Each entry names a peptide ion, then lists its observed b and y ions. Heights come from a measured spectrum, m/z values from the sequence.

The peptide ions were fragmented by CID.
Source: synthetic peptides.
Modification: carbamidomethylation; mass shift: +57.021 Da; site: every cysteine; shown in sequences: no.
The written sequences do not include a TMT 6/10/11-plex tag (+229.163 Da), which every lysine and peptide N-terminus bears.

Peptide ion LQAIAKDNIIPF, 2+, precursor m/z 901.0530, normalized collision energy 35
343.25 (I=0.01) <b1>,
471.31 (I=0.02) <b2>,
542.35 (I=0.04) <b3>,
599.88 (I=0.18) <b7 2+>,
655.43 (I=0.03) <b4>,
656.90 (I=0.21) <b8 2+>,
713.45 (I=0.62) <b9 2+>,
726.47 (I=0.02) <b5>,
769.99 (I=1.00) <b10 2+>,
818.51 (I=0.02) <b11 2+>,
1075.63 (I=0.01) <y7>,
1083.73 (I=0.01) <b6>,
1146.67 (I=0.02) <y8>,
1198.76 (I=0.02) <b7>,
1425.88 (I=0.02) <b9>,
1538.97 (I=0.05) <b10>

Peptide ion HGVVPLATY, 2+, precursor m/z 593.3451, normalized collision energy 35
182.08 (I=0.02) <y1>,
283.13 (I=0.13) <y2>,
311.70 (I=0.02) <b4 2+>,
354.17 (I=0.03) <y3>,
360.22 (I=0.08) <b5 2+>,
367.23 (I=0.02) <b1>,
416.77 (I=0.24) <b6 2+>,
452.28 (I=0.46) <b7 2+>,
502.81 (I=0.48) <b8 2+>,
523.32 (I=0.11) <b3>,
564.30 (I=0.58) <y5>,
622.39 (I=1.00) <b4>,
663.37 (I=0.05) <y6>,
832.52 (I=0.16) <b6>,
903.56 (I=0.28) <b7>

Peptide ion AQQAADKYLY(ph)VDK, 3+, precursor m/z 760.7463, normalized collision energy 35
301.21 (I=0.03) <b1>,
376.28 (I=0.30) <y1>,
429.27 (I=0.05) <b2>,
473.75 (I=0.04) <y5 2+>,
491.30 (I=0.05) <y2>,
557.32 (I=0.05) <b3>,
586.35 (I=0.15) <b7 2+>,
590.37 (I=0.06) <y3>,
628.36 (I=0.06) <b4>,
667.88 (I=0.17) <b8 2+>,
699.40 (I=0.08) <b5>,
724.42 (I=0.22) <b9 2+>,
733.91 (I=1.00) <y7 2+>,
791.42 (I=0.04) <y8 2+>,
814.43 (I=0.43) <b6>,
826.94 (I=0.05) <y9 2+>,
833.40 (I=0.07) <y4>,
845.93 (I=0.10) <b10 2+>,
862.46 (I=0.06) <y10 2+>,
895.47 (I=0.05) <b11 2+>,
946.48 (I=0.11) <y5>,
952.98 (I=0.45) <b12 2+>,
990.52 (I=0.01) <y12 2+>,
1109.55 (I=0.07) <y6>,
1171.68 (I=0.01) <b7>

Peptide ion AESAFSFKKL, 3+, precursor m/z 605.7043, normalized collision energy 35
301.21 (I=0.21) <b1>,
423.81 (I=0.16) <y3 2+>,
430.25 (I=0.43) <b2>,
489.36 (I=0.30) <y2>,
497.35 (I=0.29) <y4 2+>,
517.28 (I=0.16) <b3>,
540.86 (I=0.57) <y5 2+>,
588.32 (I=0.29) <b4>,
614.40 (I=0.26) <y6 2+>,
649.92 (I=0.31) <y7 2+>,
663.88 (I=0.43) <b8 2+>,
693.43 (I=1.00) <y8 2+>,
735.39 (I=0.22) <b5>,
757.95 (I=0.87) <y9 2+>,
822.42 (I=0.36) <b6>,
846.62 (I=0.09) <y3>,
969.49 (I=0.03) <b7>,
993.69 (I=0.05) <y4>,
1080.72 (I=0.08) <y5>,
1227.79 (I=0.05) <y6>

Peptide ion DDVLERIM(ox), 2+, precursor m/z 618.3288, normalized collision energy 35
345.20 (I=0.20) <b1>,
435.24 (I=0.13) <y3>,
460.22 (I=0.73) <b2>,
479.26 (I=1.00) <b6 2+>,
535.81 (I=0.20) <b7 2+>,
559.29 (I=0.20) <b3>,
564.28 (I=0.13) <y4>,
672.38 (I=0.27) <b4>,
776.43 (I=0.40) <y6>,
801.42 (I=0.33) <b5>,
891.46 (I=0.13) <y7>

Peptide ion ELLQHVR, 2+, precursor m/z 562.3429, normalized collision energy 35
175.12 (I=0.26) <y1>,
274.19 (I=0.07) <y2>,
359.21 (I=0.39) <b1>,
411.25 (I=0.25) <y3>,
425.75 (I=1.00) <b5 2+>,
472.30 (I=0.32) <b2>,
475.29 (I=0.45) <b6 2+>,
539.30 (I=0.22) <y4>,
585.38 (I=0.27) <b3>,
652.39 (I=0.22) <y5>,
713.44 (I=0.98) <b4>,
765.47 (I=0.53) <y6>,
850.50 (I=0.54) <b5>,
949.57 (I=0.50) <b6>

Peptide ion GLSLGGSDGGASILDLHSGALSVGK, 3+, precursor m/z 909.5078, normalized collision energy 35
287.19 (I=0.02) <b1>,
310.20 (I=0.01) <y4 2+>,
376.28 (I=0.20) <y1>,
400.28 (I=0.08) <b2>,
402.26 (I=0.01) <y6 2+>,
430.77 (I=0.01) <y7 2+>,
433.30 (I=0.46) <y2>,
474.29 (I=0.04) <y8 2+>,
487.31 (I=0.12) <b3>,
532.37 (I=0.28) <y3>,
542.82 (I=0.32) <y9 2+>,
599.36 (I=0.26) <y10 2+>,
600.39 (I=0.21) <b4>,
619.40 (I=0.75) <y4>,
657.41 (I=0.19) <b5>,
713.42 (I=0.13) <y12 2+>,
714.43 (I=0.15) <b6>,
732.48 (I=0.58) <y5>,
769.96 (I=0.08) <y13 2+>,
801.47 (I=0.10) <b7>,
803.52 (I=0.31) <y6>,
813.47 (I=0.19) <y14 2+>,
848.99 (I=0.08) <y15 2+>,
860.54 (I=0.80) <y7>,
877.50 (I=0.30) <y16 2+>,
890.48 (I=0.70) <b17 2+>,
916.49 (I=0.48) <b8>,
933.99 (I=0.49) <b18 2+>,
947.57 (I=1.00) <y8>,
962.50 (I=0.27) <b19 2+>,
963.53 (I=0.12) <y18 2+>,
973.52 (I=0.11) <b9>,
998.02 (I=0.95) <b20 2+>,
1030.54 (I=0.13) <b10>,
1035.56 (I=0.05) <y20 2+>,
1054.56 (I=0.72) <b21 2+>,
1084.63 (I=0.50) <y9>,
1098.08 (I=0.28) <b22 2+>,
1101.57 (I=0.21) <b11>,
1147.61 (I=0.20) <b23 2+>,
1164.12 (I=0.06) <y23 2+>,
1176.12 (I=0.20) <b24 2+>,
1188.61 (I=0.16) <b12>,
1197.72 (I=0.09) <y10>,
1220.67 (I=0.06) <y24 2+>,
1301.69 (I=0.07) <b13>,
1312.74 (I=0.22) <y11>,
1414.77 (I=0.12) <b14>,
1425.83 (I=0.10) <y12>,
1529.80 (I=0.56) <b15>,
1625.94 (I=0.01) <y14>,
1642.88 (I=0.34) <b16>,
1779.94 (I=0.01) <b17>

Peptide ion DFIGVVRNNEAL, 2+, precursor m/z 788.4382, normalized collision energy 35
345.20 (I=0.38) <b1>,
358.69 (I=0.02) <y6 2+>,
446.22 (I=0.03) <y4>,
492.27 (I=0.24) <b2>,
508.81 (I=0.08) <b7 2+>,
542.81 (I=0.06) <y10 2+>,
560.27 (I=0.08) <y5>,
565.83 (I=0.13) <b8 2+>,
605.35 (I=0.20) <b3>,
616.34 (I=0.14) <y11 2+>,
622.85 (I=0.19) <b9 2+>,
662.37 (I=0.15) <b4>,
687.37 (I=0.76) <b10 2+>,
716.37 (I=0.12) <y6>,
722.89 (I=1.00) <b11 2+>,
761.44 (I=0.31) <b5>,
815.44 (I=0.11) <y7>,
860.51 (I=0.23) <b6>,
914.51 (I=0.05) <y8>,
971.53 (I=0.41) <y9>,
1016.61 (I=0.02) <b7>,
1084.61 (I=0.18) <y10>,
1130.65 (I=0.02) <b8>,
1231.68 (I=0.39) <y11>,
1373.74 (I=0.01) <b10>

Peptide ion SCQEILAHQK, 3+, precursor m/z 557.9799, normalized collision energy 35
317.20 (I=0.01) <b1>,
321.20 (I=0.50) <y3 2+>,
356.72 (I=0.17) <y4 2+>,
376.28 (I=0.58) <y1>,
413.26 (I=0.11) <y5 2+>,
469.80 (I=0.26) <y6 2+>,
477.23 (I=0.06) <b2>,
504.33 (I=1.00) <y2>,
534.32 (I=0.03) <y7 2+>,
584.80 (I=0.28) <b8 2+>,
598.35 (I=0.02) <y8 2+>,
605.29 (I=0.07) <b3>,
641.39 (I=0.58) <y3>,
648.83 (I=0.38) <b9 2+>,
678.37 (I=0.02) <y9 2+>,
712.43 (I=0.32) <y4>,
734.33 (I=0.49) <b4>,
825.51 (I=0.11) <y5>,
847.42 (I=0.48) <b5>,
938.60 (I=0.01) <y6>,
960.50 (I=0.25) <b6>,
1031.54 (I=0.53) <b7>,
1168.60 (I=0.01) <b8>